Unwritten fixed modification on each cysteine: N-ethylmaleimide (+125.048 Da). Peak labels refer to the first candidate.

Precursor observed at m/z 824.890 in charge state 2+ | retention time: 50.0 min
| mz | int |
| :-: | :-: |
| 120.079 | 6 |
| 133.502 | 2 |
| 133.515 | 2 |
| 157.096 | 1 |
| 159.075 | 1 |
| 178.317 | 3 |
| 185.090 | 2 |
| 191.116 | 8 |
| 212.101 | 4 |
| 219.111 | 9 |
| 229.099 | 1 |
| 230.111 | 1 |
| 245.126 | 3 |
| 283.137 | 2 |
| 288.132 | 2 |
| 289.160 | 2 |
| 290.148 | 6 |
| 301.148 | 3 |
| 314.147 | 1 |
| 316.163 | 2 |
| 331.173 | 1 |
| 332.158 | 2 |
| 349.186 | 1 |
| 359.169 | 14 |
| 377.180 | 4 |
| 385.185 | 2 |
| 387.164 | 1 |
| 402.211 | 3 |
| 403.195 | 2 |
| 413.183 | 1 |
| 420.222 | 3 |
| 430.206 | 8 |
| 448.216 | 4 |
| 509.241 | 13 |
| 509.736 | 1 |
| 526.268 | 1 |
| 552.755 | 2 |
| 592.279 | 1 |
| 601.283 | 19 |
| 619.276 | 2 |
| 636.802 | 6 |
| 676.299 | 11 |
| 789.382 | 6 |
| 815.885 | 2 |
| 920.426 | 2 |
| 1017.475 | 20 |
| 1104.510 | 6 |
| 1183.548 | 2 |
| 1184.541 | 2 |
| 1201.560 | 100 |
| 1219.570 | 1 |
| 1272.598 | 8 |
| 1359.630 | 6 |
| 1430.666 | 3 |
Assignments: 1201.560 [y12], 1017.475 [y10], 601.283 [y12++], 359.169 [b4-H2O], 509.241 [y10++], 676.299 [y7], 219.111 [b2], 191.116 [a2], 430.206 [b5-H2O], 1272.598 [y13], 789.382 [y8], 1104.510 [y11], 636.802 [y13++], 1359.630 [y14], 290.148 [b3], 120.079 [imm F], 448.216 [b5], 212.101 [int ASA-H2O], 377.180 [b4], 420.222 [a5], 1430.666 [y15], 289.160 [y3], 1184.541 [y12-NH3], 552.755 [y11++], 815.885 [p-H2O++], 1183.548 [y12-H2O], 185.090 [int PS], 619.276 [y6], 920.426 [y9], 526.268 [int PSPML], 349.186 [a4], 592.279 [y12-H2O++], 159.075 [int AS], 230.111 [int ASA], 413.183 [int PSPM], 157.096 [int PS-CO], 229.099 [int PM]
Match: AFASAPSPMLGSNEGGR (very high, 99%)
Chemical formula: C69H109N21O24S
Matched intensity: 89%
Bonds covered: 11 of 16
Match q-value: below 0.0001
Neutral mass: 1647.765 Da
Cleavage: one end was not made by the enzyme

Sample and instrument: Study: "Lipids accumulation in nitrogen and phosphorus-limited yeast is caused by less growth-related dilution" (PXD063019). Organisms in this study: Yarrowia lipolytica and Rhodotorula toruloides. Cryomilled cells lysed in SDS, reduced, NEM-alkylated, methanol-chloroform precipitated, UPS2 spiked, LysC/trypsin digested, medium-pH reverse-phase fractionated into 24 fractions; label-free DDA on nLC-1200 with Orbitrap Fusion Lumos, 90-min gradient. Sample details: strain: IFO0880; material: cells; method: label-free data-dependent acquisition, Orbitrap Fusion Lumos. Cleavage enzyme: trypsin. Fragmentation method: HCD.